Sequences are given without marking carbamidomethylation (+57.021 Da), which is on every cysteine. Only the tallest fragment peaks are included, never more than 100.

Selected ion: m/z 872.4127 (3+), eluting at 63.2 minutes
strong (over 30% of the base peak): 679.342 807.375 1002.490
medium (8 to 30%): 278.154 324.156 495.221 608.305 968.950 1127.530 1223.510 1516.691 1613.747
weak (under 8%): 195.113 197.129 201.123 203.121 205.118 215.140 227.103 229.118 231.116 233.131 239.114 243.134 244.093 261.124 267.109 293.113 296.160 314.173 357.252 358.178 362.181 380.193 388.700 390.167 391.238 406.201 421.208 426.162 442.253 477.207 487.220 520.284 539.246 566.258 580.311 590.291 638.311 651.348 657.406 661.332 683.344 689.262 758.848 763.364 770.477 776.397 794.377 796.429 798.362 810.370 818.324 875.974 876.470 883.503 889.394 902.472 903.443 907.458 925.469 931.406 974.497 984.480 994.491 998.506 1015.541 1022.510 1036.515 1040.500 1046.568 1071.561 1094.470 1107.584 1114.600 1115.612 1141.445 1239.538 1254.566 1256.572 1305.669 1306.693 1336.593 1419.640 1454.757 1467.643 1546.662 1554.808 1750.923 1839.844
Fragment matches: {"195.113": "int. PP", "201.123": "int. LD-CO", "215.140": "int. EL-CO", "227.103": "int. PE", "229.118": "int. LD", "239.114": "a2", "243.134": "int. EL", "261.124": "y2-NH3", "267.109": "b2", "278.154": "y2", "293.113": "int. YE", "324.156": "int. PPE", "358.178": "int. PPY", "362.181": "b3-H2O", "380.193": "b3", "388.700": "b7^2", "390.167": "int. PYE", "391.238": "y3", "406.201": "int. EIY", "421.208": "int. PPEP", "477.207": "b4-H2O", "487.220": "int. EPPY", "495.221": "b4", "520.284": "y4", "580.311": "a5", "590.291": "b5-H2O", "608.305": "b5", "651.348": "a6", "661.332": "b6-H2O", "679.342": "b6", "683.344": "y5", "758.848": "y12^2", "776.397": "b7", "796.429": "y6", "798.362": "y13-H2O^2", "807.375": "y13^2", "907.458": "y7-H2O", "925.469": "y7", "968.950": "y16^2", "974.497": "a9", "984.480": "b9-H2O", "1002.490": "b9", "1040.500": "y8", "1127.530": "y9", "1256.572": "y10", "1419.640": "y11", "1516.691": "y12", "1613.747": "y13", "1839.844": "y15"}
Possible identities:
- HELDIAPPEPPYESDEIYELMK: 99%
Theoretical neutral mass: 2614.2149 Da; Bonds covered: 18 of 21; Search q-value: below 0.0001; Organism: Photorhabdus laumondii

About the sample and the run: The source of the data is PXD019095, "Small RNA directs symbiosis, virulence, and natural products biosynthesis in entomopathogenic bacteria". Species of origin: Photorhabdus laumondii. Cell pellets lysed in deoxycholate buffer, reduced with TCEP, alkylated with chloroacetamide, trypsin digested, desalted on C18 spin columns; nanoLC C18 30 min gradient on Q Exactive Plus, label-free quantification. Proteolysis: trypsin.